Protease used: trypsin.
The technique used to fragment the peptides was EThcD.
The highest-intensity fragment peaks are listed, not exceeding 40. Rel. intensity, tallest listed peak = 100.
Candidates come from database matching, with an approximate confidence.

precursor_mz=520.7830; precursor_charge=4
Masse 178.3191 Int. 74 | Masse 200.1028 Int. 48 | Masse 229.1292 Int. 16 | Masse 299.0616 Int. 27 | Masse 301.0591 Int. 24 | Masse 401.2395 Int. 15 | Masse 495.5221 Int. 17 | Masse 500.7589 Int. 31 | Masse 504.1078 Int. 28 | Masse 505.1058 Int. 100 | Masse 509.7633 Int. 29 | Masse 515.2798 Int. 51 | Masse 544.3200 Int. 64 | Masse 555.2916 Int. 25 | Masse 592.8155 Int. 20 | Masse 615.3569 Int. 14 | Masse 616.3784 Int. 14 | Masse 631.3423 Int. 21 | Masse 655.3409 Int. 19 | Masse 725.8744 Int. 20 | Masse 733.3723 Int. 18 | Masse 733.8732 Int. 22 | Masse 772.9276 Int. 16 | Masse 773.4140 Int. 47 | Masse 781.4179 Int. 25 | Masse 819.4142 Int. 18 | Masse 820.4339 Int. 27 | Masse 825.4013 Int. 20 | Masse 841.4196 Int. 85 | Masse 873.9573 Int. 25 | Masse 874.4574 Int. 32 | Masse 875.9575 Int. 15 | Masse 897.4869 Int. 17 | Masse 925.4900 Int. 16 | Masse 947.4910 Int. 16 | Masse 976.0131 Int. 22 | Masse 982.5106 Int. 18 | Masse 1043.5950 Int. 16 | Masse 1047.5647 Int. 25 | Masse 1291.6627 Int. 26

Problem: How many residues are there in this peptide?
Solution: Its length is 20 residues.

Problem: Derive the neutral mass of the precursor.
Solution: The m/z less the proton mass (1.00728), all multiplied by 4, is 2079.103 Da.

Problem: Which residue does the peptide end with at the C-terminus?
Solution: Lysine (K).

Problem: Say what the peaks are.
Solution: 555.2916 -> y16(3+) | 616.3784 -> z6 | 897.4869 -> z9 | 631.3423 -> z12(2+) | 873.9573 -> z17(2+) | 947.4910 -> z18(2+) | 820.4339 -> c8 | 1047.5647 -> c10 | 592.8155 -> c11(2+) | 819.4142 -> c16(2+) | 875.9575 -> c17(2+) | 925.4900 -> c18(2+) | 976.0131 -> c19(2+) | 874.4574 -> z17(2+) iso1

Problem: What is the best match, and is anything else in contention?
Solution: IGFVPTMGNLHSGHATLVTK, very high

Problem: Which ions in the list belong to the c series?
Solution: c8, c10, c11, c16, c17, c18 and c19.

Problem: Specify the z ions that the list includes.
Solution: z6, z9, z12, z17 and z18.

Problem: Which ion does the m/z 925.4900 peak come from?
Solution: Peak m/z 925.4900 -> c18(2+): the first 18 residues (IGFVPTMGNLHSGHATLV), charge 2+.

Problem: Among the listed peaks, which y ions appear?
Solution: y16.